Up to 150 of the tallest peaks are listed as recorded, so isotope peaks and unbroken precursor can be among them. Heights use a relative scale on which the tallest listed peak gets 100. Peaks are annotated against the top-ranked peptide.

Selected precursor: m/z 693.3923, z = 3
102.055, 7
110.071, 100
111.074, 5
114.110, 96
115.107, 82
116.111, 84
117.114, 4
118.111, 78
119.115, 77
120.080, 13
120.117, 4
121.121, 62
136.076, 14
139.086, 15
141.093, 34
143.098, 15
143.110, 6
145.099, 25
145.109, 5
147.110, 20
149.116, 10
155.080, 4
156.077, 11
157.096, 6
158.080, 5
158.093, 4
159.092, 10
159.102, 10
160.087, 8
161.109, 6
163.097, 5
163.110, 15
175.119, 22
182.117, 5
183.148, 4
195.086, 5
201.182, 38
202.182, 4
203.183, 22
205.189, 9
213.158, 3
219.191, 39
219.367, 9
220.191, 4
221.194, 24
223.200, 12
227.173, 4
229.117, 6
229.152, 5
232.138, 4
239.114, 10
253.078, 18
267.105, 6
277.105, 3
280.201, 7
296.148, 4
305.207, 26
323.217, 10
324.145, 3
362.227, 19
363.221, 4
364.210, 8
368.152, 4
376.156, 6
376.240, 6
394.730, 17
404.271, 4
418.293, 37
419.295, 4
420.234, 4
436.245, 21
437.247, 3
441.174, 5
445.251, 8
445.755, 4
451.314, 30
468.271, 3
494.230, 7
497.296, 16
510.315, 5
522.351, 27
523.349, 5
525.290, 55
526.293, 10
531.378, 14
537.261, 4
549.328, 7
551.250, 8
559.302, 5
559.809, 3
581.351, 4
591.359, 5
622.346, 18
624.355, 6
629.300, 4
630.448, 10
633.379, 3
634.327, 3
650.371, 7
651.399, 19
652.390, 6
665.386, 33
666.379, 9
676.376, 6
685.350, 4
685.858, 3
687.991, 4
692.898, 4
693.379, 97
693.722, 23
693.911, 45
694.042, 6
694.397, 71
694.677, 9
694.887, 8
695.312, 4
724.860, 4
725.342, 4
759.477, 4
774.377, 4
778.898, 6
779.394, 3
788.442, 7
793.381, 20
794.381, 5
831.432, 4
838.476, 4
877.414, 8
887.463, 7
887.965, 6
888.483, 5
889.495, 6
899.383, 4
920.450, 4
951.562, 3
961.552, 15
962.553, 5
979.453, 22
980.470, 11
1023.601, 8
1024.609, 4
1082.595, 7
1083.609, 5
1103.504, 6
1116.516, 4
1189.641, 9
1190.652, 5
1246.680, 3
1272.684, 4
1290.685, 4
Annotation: 451.314 is y1, 522.351 is y2, 651.399 is y3, 788.442 is y4, 394.730 is y4²⁺, 889.495 is y5, 445.251 is y5²⁺, 559.302 is y7²⁺, 724.860 is y10²⁺, 774.377 is y11²⁺, 418.293 is b1, 531.378 is b2, 630.448 is b3, 759.477 is b4, 961.552 is b6, 1189.641 is b8, 1290.685 is b9, 778.898 is b11²⁺, 633.379 is y3-H2O, 436.245 is y5-H2O²⁺, 1272.684 is b9-H2O, 368.152 is internal THE, 102.055 is E immonium, 110.071 is H immonium, 305.207 is cleaved tag, 114.110 is tag reporter, 115.107 is tag reporter, 116.111 is tag reporter, 117.114 is tag reporter, 118.111 is tag reporter, 119.115 is tag reporter, 120.117 is tag reporter, 121.121 is tag reporter, 111.074 is H immonium iso1, 419.295 is b1 iso1, 445.755 is y5²⁺ iso1, 559.809 is y7²⁺ iso1, 779.394 is b11²⁺ iso1, 962.553 is b6 iso1, 1190.652 is b8 iso1
Plausible peptides: {"[iTRAQ8plex]-ILVESDLDTHEAK[iTRAQ8plex]": 0.99}
Precursor error: +1.6 ppm; Explained intensity: 43%; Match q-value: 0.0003; Protein: Uracil phosphoribosyltransferase homolog (C7M84_002096, A0A423TRY1); Protein positions: 327-339; Organism: Penaeus vannamei

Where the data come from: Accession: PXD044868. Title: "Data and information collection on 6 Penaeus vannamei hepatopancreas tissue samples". The specimen is from Penaeus vannamei. The sample: material: hepatopancreas; treatment: white spot syndrome virus infection; time: 12 h post infection. Peptides were produced with trypsin as the protease. Instrument for these spectra: Q Exactive HF.